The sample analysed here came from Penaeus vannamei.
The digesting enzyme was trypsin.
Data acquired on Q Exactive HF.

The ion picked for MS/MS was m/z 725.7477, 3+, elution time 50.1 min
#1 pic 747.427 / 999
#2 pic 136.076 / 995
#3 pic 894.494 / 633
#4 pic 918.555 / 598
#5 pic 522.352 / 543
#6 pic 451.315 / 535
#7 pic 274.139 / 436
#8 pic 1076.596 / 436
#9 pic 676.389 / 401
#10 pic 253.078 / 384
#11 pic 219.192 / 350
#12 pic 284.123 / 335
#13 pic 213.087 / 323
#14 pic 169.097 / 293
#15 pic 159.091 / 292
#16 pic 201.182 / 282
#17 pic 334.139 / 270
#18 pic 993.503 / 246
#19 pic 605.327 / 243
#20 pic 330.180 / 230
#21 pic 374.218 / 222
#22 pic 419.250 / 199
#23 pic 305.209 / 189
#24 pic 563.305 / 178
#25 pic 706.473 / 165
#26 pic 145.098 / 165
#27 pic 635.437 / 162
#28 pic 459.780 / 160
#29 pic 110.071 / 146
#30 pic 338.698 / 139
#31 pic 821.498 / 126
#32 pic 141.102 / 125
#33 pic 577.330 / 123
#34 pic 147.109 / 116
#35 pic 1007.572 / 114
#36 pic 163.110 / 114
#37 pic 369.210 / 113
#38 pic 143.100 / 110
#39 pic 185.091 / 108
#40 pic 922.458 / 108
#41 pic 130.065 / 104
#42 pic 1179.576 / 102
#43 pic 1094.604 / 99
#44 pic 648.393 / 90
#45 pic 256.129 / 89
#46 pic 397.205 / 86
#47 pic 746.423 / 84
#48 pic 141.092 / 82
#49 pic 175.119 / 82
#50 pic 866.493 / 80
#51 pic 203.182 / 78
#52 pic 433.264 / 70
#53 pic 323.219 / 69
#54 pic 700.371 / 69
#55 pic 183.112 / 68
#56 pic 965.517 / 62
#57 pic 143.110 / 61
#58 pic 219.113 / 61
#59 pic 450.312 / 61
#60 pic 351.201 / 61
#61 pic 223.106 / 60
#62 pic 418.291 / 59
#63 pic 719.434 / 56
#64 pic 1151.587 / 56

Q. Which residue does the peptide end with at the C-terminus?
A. Lysine, written K.

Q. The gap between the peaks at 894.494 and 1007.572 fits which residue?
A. That is a gap of 113.078, so it matches leucine or isoleucine (L/I) (residue mass 113.084).

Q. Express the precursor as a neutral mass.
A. 2174.221 Da. Working: subtract the proton mass 1.00728 from the m/z, then multiply by 3.

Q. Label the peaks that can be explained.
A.
y1 451.315
y2 522.352
y3 635.437
y4 706.473
y5 821.498
y6 918.555
y6++ 459.780
b2 419.250
b4 563.305
b5 676.389
b6 747.427
b7 894.494
b8 1007.572
b9 1094.604
b9-H2O 1076.596
a5 648.393
a6 719.434
a7 866.493
int(PD-CO) 185.091
int(PD) 213.087
int(AF) 219.113
int(PDA) 284.123
int(PDAL) 397.205
Imm-Y 136.076
whole tag 305.209

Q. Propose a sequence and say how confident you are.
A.
1. (itraq8)-GGSGLAFISYPDALAK(itraq8) | 99%